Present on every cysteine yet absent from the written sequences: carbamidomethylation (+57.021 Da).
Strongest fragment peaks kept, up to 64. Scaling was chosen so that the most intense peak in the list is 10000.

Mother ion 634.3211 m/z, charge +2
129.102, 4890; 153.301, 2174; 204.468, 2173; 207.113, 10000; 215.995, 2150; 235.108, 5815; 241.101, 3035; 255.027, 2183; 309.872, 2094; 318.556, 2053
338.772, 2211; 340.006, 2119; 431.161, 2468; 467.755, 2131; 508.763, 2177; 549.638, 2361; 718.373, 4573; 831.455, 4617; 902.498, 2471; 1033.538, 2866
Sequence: SFMALSQDIQK
Match confidence: fairly high, 90%
Could also be: nothing close
Modifications: none
Intensity explained: 58%
Bond coverage: 4 of 10
Taxon: Homo sapiens
Precursor neutral mass: 1266.628 Da
Order taken from the database: S1-F2, S6-K11
Marked peaks:
| m/z | ion |
|---|---|
| 129.102 | y1-H2O |
| 207.113 | a2 |
| 235.108 | b2 |
| 508.763 | y9-NH3²⁺ |
| 718.373 | y6 |
| 831.455 | y7 |
| 902.498 | y8 |
| 1033.538 | y9 |

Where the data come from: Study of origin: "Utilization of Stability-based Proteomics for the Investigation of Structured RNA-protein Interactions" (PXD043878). In terms of species, the sample is from Homo sapiens. The sample: strain: LNCaP; material: nuclear lysate. Proteolysis was carried out with trypsin. Acquisition details: instrument Orbitrap Exploris 480, fragmentation HCD.